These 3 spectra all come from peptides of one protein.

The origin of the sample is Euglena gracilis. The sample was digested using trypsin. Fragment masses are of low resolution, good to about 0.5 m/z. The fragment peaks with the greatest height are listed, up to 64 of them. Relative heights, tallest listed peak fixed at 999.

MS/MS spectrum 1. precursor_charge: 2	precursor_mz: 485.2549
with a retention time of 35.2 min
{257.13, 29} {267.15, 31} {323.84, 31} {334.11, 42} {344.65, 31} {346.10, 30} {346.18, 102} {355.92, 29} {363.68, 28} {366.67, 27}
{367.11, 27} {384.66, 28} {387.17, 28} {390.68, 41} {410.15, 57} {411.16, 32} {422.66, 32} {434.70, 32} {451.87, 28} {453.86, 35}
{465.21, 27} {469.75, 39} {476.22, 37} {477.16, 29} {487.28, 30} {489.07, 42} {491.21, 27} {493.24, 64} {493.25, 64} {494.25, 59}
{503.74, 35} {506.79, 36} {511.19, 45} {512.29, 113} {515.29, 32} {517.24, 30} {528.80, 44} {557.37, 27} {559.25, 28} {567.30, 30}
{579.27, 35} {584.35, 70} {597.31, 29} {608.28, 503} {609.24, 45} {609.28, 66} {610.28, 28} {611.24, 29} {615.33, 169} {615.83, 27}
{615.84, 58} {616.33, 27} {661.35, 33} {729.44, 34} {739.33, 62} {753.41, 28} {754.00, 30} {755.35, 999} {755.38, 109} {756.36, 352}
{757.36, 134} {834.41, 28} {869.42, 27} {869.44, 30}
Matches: {"TLFDFAQK": "95%"}
Peaks accounted for:
{257.13, 29} [y2-H2O] {267.15, 31} [unassigned] {323.84, 31} [unassigned] {334.11, 42} [a3] {344.65, 31} [unassigned] {346.10, 30} [unassigned] {346.18, 102} [y3] {355.92, 29} [unassigned] {363.68, 28} [unassigned] {366.67, 27} [unassigned]
{367.11, 27} [unassigned] {384.66, 28} [unassigned] {387.17, 28} [unassigned] {390.68, 41} [unassigned] {410.15, 57} [unassigned] {411.16, 32} [unassigned] {422.66, 32} [unassigned] {434.70, 32} [unassigned] {451.87, 28} [unassigned] {453.86, 35} [unassigned]
{465.21, 27} [unassigned] {469.75, 39} [unassigned] {476.22, 37} [unassigned] {477.16, 29} [unassigned] {487.28, 30} [unassigned] {489.07, 42} [unassigned] {491.21, 27} [unassigned] {493.24, 64} [unassigned] {493.25, 64} [y4] {494.25, 59} [unassigned]
{503.74, 35} [unassigned] {506.79, 36} [unassigned] {511.19, 45} [unassigned] {512.29, 113} [unassigned] {515.29, 32} [unassigned] {517.24, 30} [unassigned] {528.80, 44} [unassigned] {557.37, 27} [unassigned] {559.25, 28} [unassigned] {567.30, 30} [unassigned]
{579.27, 35} [unassigned] {584.35, 70} [unassigned] {597.31, 29} [unassigned] {608.28, 503} [y5] {609.24, 45} [y5+i] {609.28, 66} [unassigned] {610.28, 28} [unassigned] {611.24, 29} [unassigned] {615.33, 169} [unassigned] {615.83, 27} [unassigned]
{615.84, 58} [unassigned] {616.33, 27} [unassigned] {661.35, 33} [unassigned] {729.44, 34} [unassigned] {739.33, 62} [unassigned] {753.41, 28} [unassigned] {754.00, 30} [unassigned] {755.35, 999} [y6] {755.38, 109} [unassigned] {756.36, 352} [unassigned]
{757.36, 134} [unassigned] {834.41, 28} [unassigned] {869.42, 27} [unassigned] {869.44, 30} [unassigned]

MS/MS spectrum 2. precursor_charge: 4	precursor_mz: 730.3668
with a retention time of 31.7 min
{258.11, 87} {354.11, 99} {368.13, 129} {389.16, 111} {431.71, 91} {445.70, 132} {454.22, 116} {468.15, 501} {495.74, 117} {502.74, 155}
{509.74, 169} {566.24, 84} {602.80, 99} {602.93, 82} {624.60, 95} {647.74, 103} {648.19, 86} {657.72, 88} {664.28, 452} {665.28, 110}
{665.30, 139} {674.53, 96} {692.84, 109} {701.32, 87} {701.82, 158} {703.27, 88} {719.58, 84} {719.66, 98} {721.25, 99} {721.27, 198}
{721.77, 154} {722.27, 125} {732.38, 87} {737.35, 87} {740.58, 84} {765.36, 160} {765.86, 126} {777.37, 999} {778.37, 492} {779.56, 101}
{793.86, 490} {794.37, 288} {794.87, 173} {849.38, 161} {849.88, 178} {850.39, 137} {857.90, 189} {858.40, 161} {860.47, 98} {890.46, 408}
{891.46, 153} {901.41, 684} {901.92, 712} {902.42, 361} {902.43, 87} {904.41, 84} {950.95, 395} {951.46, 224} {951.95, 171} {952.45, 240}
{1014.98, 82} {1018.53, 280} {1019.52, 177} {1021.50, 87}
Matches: {"DTHNPVIIQVSQGGAAFYC(cam)GKGVKDEK": "99%"}
Peaks accounted for:
{258.11, 87} [y2-H2O] {354.11, 99} [b3] {368.13, 129} [unassigned] {389.16, 111} [b7(2+)] {431.71, 91} [unassigned] {445.70, 132} [b8(2+)] {454.22, 116} [unassigned] {468.15, 501} [b4] {495.74, 117} [unassigned] {502.74, 155} [unassigned]
{509.74, 169} [b9(2+)] {566.24, 84} [unassigned] {602.80, 99} [b11(2+)] {602.93, 82} [unassigned] {624.60, 95} [unassigned] {647.74, 103} [unassigned] {648.19, 86} [unassigned] {657.72, 88} [unassigned] {664.28, 452} [b6] {665.28, 110} [b6+i]
{665.30, 139} [unassigned] {674.53, 96} [unassigned] {692.84, 109} [unassigned] {701.32, 87} [y12(2+)] {701.82, 158} [unassigned] {703.27, 88} [unassigned] {719.58, 84} [unassigned] {719.66, 98} [unassigned] {721.25, 99} [unassigned] {721.27, 198} [unassigned]
{721.77, 154} [unassigned] {722.27, 125} [unassigned] {732.38, 87} [unassigned] {737.35, 87} [y13(2+)] {740.58, 84} [unassigned] {765.36, 160} [y14(2+)] {765.86, 126} [unassigned] {777.37, 999} [b7] {778.37, 492} [b7+i] {779.56, 101} [unassigned]
{793.86, 490} [y15(2+)] {794.37, 288} [unassigned] {794.87, 173} [unassigned] {849.38, 161} [unassigned] {849.88, 178} [unassigned] {850.39, 137} [unassigned] {857.90, 189} [y16(2+)] {858.40, 161} [unassigned] {860.47, 98} [y8] {890.46, 408} [b8]
{891.46, 153} [b8+i] {901.41, 684} [unassigned] {901.92, 712} [y17(2+)] {902.42, 361} [unassigned] {902.43, 87} [unassigned] {904.41, 84} [unassigned] {950.95, 395} [y18(2+)] {951.46, 224} [unassigned] {951.95, 171} [unassigned] {952.45, 240} [unassigned]
{1014.98, 82} [y19(2+)] {1018.53, 280} [b9] {1019.52, 177} [b9+i] {1021.50, 87} [unassigned]

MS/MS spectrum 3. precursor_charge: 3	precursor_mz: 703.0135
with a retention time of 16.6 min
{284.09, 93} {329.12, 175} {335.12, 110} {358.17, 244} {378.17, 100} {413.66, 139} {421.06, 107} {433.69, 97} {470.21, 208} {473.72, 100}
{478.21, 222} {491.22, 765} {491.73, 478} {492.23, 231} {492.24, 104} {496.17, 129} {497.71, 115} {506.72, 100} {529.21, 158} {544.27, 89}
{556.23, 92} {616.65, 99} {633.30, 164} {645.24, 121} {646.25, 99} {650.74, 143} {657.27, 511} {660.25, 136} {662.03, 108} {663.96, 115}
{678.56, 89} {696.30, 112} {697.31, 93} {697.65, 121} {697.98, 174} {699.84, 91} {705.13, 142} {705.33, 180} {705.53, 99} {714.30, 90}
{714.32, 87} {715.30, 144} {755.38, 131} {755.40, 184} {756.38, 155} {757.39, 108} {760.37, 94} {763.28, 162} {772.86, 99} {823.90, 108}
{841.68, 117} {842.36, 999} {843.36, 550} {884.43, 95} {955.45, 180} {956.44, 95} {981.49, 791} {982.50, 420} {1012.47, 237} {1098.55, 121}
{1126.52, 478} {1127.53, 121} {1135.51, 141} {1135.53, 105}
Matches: {"HDYLQGQIGNPEGPDKPNK": "99%"}
Peaks accounted for:
{284.09, 93} [unassigned] {329.12, 175} [b5(2+)] {335.12, 110} [unassigned] {358.17, 244} [y3] {378.17, 100} [unassigned] {413.66, 139} [unassigned] {421.06, 107} [unassigned] {433.69, 97} [unassigned] {470.21, 208} [unassigned] {473.72, 100} [unassigned]
{478.21, 222} [unassigned] {491.22, 765} [y9(2+)] {491.73, 478} [unassigned] {492.23, 231} [unassigned] {492.24, 104} [unassigned] {496.17, 129} [unassigned] {497.71, 115} [unassigned] {506.72, 100} [b9(2+)] {529.21, 158} [b4] {544.27, 89} [unassigned]
{556.23, 92} [unassigned] {616.65, 99} [unassigned] {633.30, 164} [y12(2+)] {645.24, 121} [unassigned] {646.25, 99} [unassigned] {650.74, 143} [unassigned] {657.27, 511} [b5] {660.25, 136} [unassigned] {662.03, 108} [unassigned] {663.96, 115} [unassigned]
{678.56, 89} [unassigned] {696.30, 112} [b6-H2O or b13-H2O(2+)] {697.31, 93} [unassigned] {697.65, 121} [unassigned] {697.98, 174} [unassigned] {699.84, 91} [unassigned] {705.13, 142} [unassigned] {705.33, 180} [b13(2+)] {705.53, 99} [unassigned] {714.30, 90} [b6]
{714.32, 87} [unassigned] {715.30, 144} [unassigned] {755.38, 131} [unassigned] {755.40, 184} [y7] {756.38, 155} [unassigned] {757.39, 108} [unassigned] {760.37, 94} [unassigned] {763.28, 162} [unassigned] {772.86, 99} [unassigned] {823.90, 108} [unassigned]
{841.68, 117} [unassigned] {842.36, 999} [b7] {843.36, 550} [b7+i] {884.43, 95} [y8] {955.45, 180} [b8] {956.44, 95} [b8+i] {981.49, 791} [y9] {982.50, 420} [y9+i] {1012.47, 237} [b9] {1098.55, 121} [unassigned]
{1126.52, 478} [b10] {1127.53, 121} [b10+i] {1135.51, 141} [unassigned] {1135.53, 105} [y11-NH3]

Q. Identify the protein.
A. fructose-bisphosphate aldolase (alc, Q42729).

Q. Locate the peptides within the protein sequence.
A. TLFDFAQK (18-25), DTHNPVIIQVSQGGAAFYCGKGVKDEK (50-76), HDYLQGQIGNPEGPDKPNK (305-323).

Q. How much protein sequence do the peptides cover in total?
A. The protein has 363 residues and they cover 54 of them (15%).